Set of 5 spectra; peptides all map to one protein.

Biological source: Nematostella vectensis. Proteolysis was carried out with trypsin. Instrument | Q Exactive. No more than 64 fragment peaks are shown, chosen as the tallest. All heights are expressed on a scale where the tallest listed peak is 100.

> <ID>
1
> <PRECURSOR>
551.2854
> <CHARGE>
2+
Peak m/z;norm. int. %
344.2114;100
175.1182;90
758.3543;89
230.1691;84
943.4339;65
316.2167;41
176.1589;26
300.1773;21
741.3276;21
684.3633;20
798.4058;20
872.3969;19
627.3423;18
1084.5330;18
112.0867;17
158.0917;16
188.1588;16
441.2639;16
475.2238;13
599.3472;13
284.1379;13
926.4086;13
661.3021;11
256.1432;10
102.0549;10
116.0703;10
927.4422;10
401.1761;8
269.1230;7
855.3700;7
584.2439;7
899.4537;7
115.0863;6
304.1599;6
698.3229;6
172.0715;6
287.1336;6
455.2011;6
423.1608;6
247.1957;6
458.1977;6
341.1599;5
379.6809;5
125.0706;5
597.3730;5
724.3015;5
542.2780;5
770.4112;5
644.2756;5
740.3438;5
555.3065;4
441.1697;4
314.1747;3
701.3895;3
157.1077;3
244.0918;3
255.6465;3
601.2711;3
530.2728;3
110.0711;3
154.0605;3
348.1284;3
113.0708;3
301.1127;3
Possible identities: {"[TMT6plex]-NPWGNER": "99%"}
Annotated peaks: 175.1182 y(1) +R; 304.1599 y(2) +E; 475.2238 y(4) +GN; 661.3021 y(5) +W; 758.3543 y(6) +P; 379.6809 y(6)++; 344.2114 b(1) +[TMT6plex]-N; 441.2639 b(2) +P; 627.3423 b(3) +W; 684.3633 b(4) +G; 798.4058 b(5) +N; 927.4422 b(6) +E; 157.1077 y(1)-H2O; 158.0917 y(1)-NH3; 287.1336 y(2)-NH3; 401.1761 y(3)-NH3; 458.1977 y(4)-NH3; 644.2756 y(5)-NH3; 740.3438 y(6)-H2O; 741.3276 y(6)-NH3; 316.2167 a(1); 599.3472 a(3); 770.4112 a(5); 899.4537 a(6); 542.2780 precursor-H2O++; 172.0715 internal-GN; 244.0918 internal-NE; 256.1432 internal-PW-CO; 284.1379 internal-PW; 301.1127 internal-GNE; 341.1599 internal-PWG; 455.2011 internal-PWGN; 584.2439 internal-PWGNE; 102.0549 immonium E; 112.0867 immonium R-NH3; 230.1691 intact tag

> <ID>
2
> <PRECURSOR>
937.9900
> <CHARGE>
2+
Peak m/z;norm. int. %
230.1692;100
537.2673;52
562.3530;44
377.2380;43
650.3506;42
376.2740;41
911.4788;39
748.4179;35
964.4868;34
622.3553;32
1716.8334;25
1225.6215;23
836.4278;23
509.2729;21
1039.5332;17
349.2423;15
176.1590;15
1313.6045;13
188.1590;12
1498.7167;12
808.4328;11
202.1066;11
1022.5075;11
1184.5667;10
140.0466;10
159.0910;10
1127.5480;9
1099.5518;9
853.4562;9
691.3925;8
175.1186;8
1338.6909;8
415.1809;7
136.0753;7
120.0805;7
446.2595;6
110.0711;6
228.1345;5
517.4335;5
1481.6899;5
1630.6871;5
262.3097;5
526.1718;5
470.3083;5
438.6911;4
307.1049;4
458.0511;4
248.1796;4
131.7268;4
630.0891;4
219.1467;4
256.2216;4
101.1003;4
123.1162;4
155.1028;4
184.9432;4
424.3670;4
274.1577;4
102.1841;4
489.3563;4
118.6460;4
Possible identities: {"[TMT6plex]-FC[Carbamidomethyl]IWQYGEWK[TMT6plex]": "99%"}
Annotated peaks: 376.2740 y(1) +K[TMT6plex]; 562.3530 y(2) +W; 691.3925 y(3) +E; 748.4179 y(4) +G; 911.4788 y(5) +Y; 1039.5332 y(6) +Q; 1225.6215 y(7) +W; 1338.6909 y(8) +I; 1498.7167 y(9) +C[Carbamidomethyl]; 377.2380 b(1) +[TMT6plex]-F; 537.2673 b(2) +C[Carbamidomethyl]; 650.3506 b(3) +I; 836.4278 b(4) +W; 964.4868 b(5) +Q; 1127.5480 b(6) +Y; 1184.5667 b(7) +G; 1313.6045 b(8) +E; 1022.5075 y(6)-NH3; 1481.6899 b(9)-H2O; 349.2423 a(1); 509.2729 a(2); 622.3553 a(3); 808.4328 a(4); 1099.5518 a(6); 120.0805 immonium F; 136.0753 immonium Y; 159.0910 immonium W; 230.1692 intact tag

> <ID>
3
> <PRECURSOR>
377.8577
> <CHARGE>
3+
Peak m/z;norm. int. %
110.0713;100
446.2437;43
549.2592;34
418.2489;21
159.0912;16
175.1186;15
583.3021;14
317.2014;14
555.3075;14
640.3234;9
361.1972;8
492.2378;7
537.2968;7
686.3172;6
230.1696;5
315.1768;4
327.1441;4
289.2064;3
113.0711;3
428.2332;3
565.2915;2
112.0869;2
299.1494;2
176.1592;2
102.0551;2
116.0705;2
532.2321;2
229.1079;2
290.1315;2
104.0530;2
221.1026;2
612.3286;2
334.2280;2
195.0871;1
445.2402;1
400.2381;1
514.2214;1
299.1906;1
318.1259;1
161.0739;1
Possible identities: {"[TMT6plex]-SEHGMWR": "99%"}
Annotated peaks: 175.1186 y(1) +R; 361.1972 y(2) +W; 492.2378 y(3) +M; 549.2592 y(4) +G; 686.3172 y(5) +H; 317.2014 b(1) +[TMT6plex]-S; 446.2437 b(2) +E; 583.3021 b(3) +H; 640.3234 b(4) +G; 532.2321 y(4)-NH3; 428.2332 b(2)-H2O; 565.2915 b(3)-H2O; 289.2064 a(1); 418.2489 a(2); 555.3075 a(3); 612.3286 a(4); 195.0871 internal-HG; 290.1315 internal-MW-CO; 318.1259 internal-MW; 102.0551 immonium E; 104.0530 immonium M; 110.0713 immonium H; 112.0869 immonium R-NH3; 159.0912 immonium W; 230.1696 intact tag

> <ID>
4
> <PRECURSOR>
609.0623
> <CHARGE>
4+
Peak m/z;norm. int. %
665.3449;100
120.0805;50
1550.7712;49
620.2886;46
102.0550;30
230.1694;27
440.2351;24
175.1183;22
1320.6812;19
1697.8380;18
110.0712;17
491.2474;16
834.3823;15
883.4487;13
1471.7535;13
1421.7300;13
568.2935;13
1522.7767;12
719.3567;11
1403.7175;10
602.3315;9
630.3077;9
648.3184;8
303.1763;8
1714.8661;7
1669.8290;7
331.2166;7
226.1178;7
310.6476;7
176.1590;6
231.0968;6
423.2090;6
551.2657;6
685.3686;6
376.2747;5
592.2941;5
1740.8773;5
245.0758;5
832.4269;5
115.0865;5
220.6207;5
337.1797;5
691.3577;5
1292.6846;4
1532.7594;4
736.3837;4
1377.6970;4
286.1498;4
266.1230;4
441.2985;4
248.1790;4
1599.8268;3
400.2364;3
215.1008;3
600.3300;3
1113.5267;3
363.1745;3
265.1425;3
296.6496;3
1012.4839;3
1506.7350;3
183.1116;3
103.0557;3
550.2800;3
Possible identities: {"[TMT6plex]-TC[Carbamidomethyl]EVDEK[TMT6plex]TEFAPQHQR": "99%"}
Annotated peaks: 175.1183 y(1) +R; 303.1763 y(2) +Q; 440.2351 y(3) +H; 220.6207 y(3)++; 568.2935 y(4) +Q; 665.3449 y(5) +P; 736.3837 y(6) +A; 883.4487 y(7) +F; 1012.4839 y(8) +E; 1599.8268 y(11) +EK[TMT6plex]T; 1714.8661 y(12) +D; 331.2166 b(1) +[TMT6plex]-T; 491.2474 b(2) +C[Carbamidomethyl]; 620.2886 b(3) +E; 719.3567 b(4) +V; 834.3823 b(5) +D; 1320.6812 b(7) +EK[TMT6plex]; 1421.7300 b(8) +T; 1550.7712 b(9) +E; 1697.8380 b(10) +F; 286.1498 y(2)-NH3; 423.2090 y(3)-NH3; 550.2800 y(4)-H2O; 551.2657 y(4)-NH3; 648.3184 y(5)-NH3; 1403.7175 b(8)-H2O; 1532.7594 b(9)-H2O; 592.2941 a(3); 691.3577 a(4); 1292.6846 a(7); 1522.7767 a(9); 215.1008 internal-VD; 226.1178 internal-PQ; 231.0968 internal-TE; 245.0758 internal-DE; 266.1230 internal-QH; 363.1745 internal-PQH; 602.3315 internal-DEK[TMT6plex]; 102.0550 immonium E; 110.0712 immonium H; 120.0805 immonium F; 230.1694 intact tag

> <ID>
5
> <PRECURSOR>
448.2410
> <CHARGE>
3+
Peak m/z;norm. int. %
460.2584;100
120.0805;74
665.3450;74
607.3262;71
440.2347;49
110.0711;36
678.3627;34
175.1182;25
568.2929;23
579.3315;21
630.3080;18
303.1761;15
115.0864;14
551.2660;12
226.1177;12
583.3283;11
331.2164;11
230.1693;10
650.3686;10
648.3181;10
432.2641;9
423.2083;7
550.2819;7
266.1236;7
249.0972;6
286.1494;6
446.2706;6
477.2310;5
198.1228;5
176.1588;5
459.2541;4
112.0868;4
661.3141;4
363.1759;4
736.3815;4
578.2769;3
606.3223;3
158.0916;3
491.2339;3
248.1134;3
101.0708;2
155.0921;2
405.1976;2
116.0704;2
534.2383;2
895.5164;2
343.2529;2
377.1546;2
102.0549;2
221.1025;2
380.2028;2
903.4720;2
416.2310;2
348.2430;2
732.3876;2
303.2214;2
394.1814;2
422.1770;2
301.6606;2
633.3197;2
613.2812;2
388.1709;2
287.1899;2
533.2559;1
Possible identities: {"[TMT6plex]-TEFAPQHQR": "99%"}
Annotated peaks: 175.1182 y(1) +R; 303.1761 y(2) +Q; 440.2347 y(3) +H; 568.2929 y(4) +Q; 665.3450 y(5) +P; 736.3815 y(6) +A; 331.2164 b(1) +[TMT6plex]-T; 460.2584 b(2) +E; 607.3262 b(3) +F; 678.3627 b(4) +A; 903.4720 b(6) +PQ; 158.0916 y(1)-NH3; 286.1494 y(2)-NH3; 423.2083 y(3)-NH3; 550.2819 y(4)-H2O; 551.2660 y(4)-NH3; 648.3181 y(5)-NH3; 303.2214 a(1); 432.2641 a(2); 579.3315 a(3); 650.3686 a(4); 198.1228 internal-PQ-CO; 226.1177 internal-PQ; 266.1236 internal-QH; 363.1759 internal-PQH; 394.1814 internal-QHQ; 491.2339 internal-PQHQ; 101.0708 immonium Q; 102.0549 immonium E; 110.0711 immonium H; 112.0868 immonium R-NH3; 120.0805 immonium F; 230.1693 intact tag

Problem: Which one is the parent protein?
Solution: Uncharacterized protein (NEMVEDRAFT_v1g243450, A7S7W7).

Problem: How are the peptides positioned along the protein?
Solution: FCIWQYGEWK (113-122), NPWGNER (262-268), SEHGMWR (338-344), TCEVDEKTEFAPQHQR (482-497), TEFAPQHQR (489-497).

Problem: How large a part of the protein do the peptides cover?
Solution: In residues: 40 of 678, or 6%.